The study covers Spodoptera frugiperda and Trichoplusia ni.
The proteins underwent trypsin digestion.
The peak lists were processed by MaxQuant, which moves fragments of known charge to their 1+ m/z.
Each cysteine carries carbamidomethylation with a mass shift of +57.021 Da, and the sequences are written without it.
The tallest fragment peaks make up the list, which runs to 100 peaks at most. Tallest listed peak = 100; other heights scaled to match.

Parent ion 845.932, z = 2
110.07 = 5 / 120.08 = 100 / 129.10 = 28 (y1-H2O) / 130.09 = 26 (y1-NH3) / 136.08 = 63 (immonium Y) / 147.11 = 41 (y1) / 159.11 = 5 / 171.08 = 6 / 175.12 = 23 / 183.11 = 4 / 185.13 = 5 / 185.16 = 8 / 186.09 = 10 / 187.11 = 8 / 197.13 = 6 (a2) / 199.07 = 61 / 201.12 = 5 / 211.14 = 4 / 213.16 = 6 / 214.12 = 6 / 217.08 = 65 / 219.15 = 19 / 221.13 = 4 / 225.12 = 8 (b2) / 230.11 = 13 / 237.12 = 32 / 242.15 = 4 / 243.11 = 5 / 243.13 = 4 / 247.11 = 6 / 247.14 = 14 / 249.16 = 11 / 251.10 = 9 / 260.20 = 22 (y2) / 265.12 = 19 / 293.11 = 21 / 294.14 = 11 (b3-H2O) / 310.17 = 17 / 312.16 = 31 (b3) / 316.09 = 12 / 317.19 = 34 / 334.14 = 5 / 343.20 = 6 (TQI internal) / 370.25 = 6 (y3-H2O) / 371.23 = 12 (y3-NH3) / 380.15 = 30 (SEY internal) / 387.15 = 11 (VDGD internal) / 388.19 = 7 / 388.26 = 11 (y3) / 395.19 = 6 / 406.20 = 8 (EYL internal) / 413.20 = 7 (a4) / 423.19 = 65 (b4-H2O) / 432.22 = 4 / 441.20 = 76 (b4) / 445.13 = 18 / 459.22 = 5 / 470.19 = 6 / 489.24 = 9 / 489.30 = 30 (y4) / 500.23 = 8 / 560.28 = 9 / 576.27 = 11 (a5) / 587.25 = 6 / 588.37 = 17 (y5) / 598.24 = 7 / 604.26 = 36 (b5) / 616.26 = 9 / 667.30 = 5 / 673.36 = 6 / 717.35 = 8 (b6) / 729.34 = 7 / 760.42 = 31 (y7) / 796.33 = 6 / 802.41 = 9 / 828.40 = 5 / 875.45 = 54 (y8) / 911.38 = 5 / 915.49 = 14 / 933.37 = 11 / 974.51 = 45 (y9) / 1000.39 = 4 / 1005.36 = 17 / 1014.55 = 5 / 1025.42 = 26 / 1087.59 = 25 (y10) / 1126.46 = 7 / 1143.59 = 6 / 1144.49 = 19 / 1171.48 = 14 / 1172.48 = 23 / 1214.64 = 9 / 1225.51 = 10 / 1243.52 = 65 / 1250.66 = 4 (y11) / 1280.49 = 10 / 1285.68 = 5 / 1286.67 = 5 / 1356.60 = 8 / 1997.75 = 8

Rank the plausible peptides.
1. [Gln->pyro-Glu]-QLSEYLVDGDVTQIK (confidence 99%)

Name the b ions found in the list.
b2, b3, b4, b5 and b6.

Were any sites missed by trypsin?
No missed cleavages.

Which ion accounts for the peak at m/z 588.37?
m/z 588.37 corresponds to y5, i.e. the last 5 residues (VTQIK), charge 1+.

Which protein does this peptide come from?
Nucleoporin Nup43 (LOC118271760, A0A9R0ELY6, Spodoptera frugiperda), residues 61 to 75; number of other genes with the same peptide: 1.